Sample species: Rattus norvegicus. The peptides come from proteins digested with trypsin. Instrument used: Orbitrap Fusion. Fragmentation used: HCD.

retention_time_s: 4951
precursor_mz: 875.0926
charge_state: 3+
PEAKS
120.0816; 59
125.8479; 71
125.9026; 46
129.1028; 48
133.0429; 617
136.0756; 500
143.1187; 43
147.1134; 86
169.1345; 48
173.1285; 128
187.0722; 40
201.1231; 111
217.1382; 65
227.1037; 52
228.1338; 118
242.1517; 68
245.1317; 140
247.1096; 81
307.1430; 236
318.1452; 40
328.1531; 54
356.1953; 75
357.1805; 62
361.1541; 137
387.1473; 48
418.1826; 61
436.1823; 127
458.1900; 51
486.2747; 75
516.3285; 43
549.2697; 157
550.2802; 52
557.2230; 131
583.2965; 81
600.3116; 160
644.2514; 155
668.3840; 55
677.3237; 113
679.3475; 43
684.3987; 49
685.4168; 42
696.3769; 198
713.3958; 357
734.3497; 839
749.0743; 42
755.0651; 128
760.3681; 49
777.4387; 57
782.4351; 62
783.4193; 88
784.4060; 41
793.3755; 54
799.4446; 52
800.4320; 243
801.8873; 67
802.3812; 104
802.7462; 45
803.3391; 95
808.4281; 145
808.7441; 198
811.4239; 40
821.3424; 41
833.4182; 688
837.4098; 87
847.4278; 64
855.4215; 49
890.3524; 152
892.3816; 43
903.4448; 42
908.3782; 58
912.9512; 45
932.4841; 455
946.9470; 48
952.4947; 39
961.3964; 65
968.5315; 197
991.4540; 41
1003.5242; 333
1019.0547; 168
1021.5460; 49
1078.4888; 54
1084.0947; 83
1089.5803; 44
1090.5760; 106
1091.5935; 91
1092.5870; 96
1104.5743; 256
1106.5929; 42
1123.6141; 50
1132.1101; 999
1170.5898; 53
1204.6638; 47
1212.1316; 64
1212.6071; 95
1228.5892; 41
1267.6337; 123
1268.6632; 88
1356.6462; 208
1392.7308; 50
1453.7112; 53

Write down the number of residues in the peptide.
The peptide is 24 residues long.

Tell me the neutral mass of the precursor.
2622.256 Da, the result of (m/z minus 1.00728) times 3.

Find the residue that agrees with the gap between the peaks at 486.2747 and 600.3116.
Gap of 114.0369 observed, consistent with residue mass 114.0429 for asparagine (N).

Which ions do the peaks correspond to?
y1+ (147.1134), y2+ (307.1430), y3+ (436.1823), y4+ (549.2697), y5+ (677.3237), y6+ (734.3497), y7+ (833.4182), y8+ (932.4841), y9+ (1003.5242), y10+ (1104.5743), y11+ (1267.6337), y13+ (1453.7112), b2+ (245.1317), b4+ (486.2747), b5+ (600.3116), b6+ (713.3958), b7+ (800.4320), b11+ (1170.5898), b13+ (1356.6462), y1-H2O+ (129.1028), b5-NH3+ (583.2965), b6-NH3+ (696.3769), a2+ (217.1382), IS-CO internal (173.1285), DA internal (187.0722), IS internal (201.1231), NI internal (228.1338), LQ internal (242.1517), LQN internal (356.1953), PSDAGE internal (557.2230), imm. C(cam) (133.0429), imm. Y (136.0756)

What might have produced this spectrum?
  LMLQNISPSDAGEYTAVVGQLEC[Carbamidomethyl]K [99%]

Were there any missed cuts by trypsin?
There are none.

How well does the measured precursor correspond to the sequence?
The calculated m/z equals 875.0963; accordingly, the error equals -4.2 ppm.